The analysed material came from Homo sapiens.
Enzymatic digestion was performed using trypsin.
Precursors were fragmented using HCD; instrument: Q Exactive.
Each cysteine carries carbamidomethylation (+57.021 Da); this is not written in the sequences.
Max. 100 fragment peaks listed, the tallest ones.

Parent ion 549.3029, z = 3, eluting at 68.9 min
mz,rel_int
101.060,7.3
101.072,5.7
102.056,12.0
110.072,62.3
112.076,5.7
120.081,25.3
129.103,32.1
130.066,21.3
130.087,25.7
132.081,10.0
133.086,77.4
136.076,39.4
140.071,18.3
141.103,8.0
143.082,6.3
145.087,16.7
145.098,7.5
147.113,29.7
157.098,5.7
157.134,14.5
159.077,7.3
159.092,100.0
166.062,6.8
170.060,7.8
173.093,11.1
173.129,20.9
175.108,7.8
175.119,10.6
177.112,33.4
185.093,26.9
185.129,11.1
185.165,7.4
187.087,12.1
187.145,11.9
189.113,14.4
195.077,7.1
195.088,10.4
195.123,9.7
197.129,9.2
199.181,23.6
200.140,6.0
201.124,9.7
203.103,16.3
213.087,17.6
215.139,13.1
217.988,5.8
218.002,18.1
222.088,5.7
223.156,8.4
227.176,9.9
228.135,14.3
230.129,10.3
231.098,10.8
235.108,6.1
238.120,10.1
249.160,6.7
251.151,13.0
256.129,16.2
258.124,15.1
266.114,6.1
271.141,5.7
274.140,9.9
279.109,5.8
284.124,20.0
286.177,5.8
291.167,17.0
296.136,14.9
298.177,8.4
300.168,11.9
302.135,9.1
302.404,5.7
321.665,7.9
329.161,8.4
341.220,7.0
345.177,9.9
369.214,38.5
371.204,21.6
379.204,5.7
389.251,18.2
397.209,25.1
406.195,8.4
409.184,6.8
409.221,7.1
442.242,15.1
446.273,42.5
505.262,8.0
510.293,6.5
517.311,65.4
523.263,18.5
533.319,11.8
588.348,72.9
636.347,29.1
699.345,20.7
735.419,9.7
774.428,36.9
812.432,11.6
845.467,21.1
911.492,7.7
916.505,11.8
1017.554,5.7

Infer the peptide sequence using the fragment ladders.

Precursor record: m/z 549.3029 | charge 3+ | neutral mass 1644.887 Da.

Beginning at water plus a proton (19.018), read the y ions from the C-terminus:
y1 147.113: +128.095 = K
y? 389.251: +242.138 = a gap that fits E + L/I, or K + N (order open)
y? 446.273: +57.022 = G
y? 517.311: +71.038 = A
y? 588.348: +71.037 = A
y? 774.428: +186.080 = W
y? 845.467: +71.039 = A
y? 916.505: +71.038 = A
y? 1017.554: +101.049 = T
The last y ion falls 628.34 short of MH+, which corresponds to a gap, left open

In the b series, reading runs from the N-terminus and begins at a proton (1.007):
b2 231.098: +230.091 = a gap that fits E + T, or M + V (order open)
b3 302.135: +71.037 = A

Across the two ladders, b 302.135 to the complement of y 1017.554: 327.21 = a gap, left open

What the steps support is <gap 230.091>A<gap 327.21>TAAWAAG<gap 242.138>K; they leave the rest open.

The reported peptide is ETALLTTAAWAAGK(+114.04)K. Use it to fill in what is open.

230.091 = ET (calculated 230.090)
327.21 = LLT (calculated 327.216)
242.138 = K(+114.04) (calculated 242.138)
Its calculated mass is 1644.884 Da, and the precursor gives 1644.887.

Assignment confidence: firm
Assignments: W immonium 159.092 | y5 588.348 | y4 517.311 | y3 446.273 | y6 774.428 | y1-H2O 129.103 | y1 147.113 | y1-NH3 130.087 | b4-H2O 397.209 | internal-AGK(+114.04) 371.204 | y7 845.467 | b3-H2O 284.124 | y2 389.251 | b2-H2O 213.087 | a2 203.103 | internal-AAGK(+114.04) 442.242 | a1 102.056 | y8 916.505 | b2 231.098 | a3 274.140 | internal-TTAA 345.177 | b3 302.135 | internal-AAW 329.161 | b5-H2O 510.293 | internal-TAL 286.177 | y9 1017.554 | y6-NH3 2+ 379.204